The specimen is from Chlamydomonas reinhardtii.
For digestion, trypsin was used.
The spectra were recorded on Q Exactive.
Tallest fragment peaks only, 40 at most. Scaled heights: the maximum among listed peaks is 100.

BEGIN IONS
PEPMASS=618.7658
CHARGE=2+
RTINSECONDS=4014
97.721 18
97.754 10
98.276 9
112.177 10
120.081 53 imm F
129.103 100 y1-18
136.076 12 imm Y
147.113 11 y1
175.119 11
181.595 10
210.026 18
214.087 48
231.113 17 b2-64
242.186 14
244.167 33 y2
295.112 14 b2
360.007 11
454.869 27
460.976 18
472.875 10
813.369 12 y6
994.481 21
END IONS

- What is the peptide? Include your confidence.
  1. FM(+15.99)EDYYQPK (0.99)

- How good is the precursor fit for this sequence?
  theoretical_mz=618.7657; error=+0.1 ppm.

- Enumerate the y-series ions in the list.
  y1, y2 and y6.

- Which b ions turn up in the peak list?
  b2.

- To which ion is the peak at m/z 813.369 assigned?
  The m/z 813.369 peak is y6, meaning the last 6 residues (DYYQPK), charge 1+.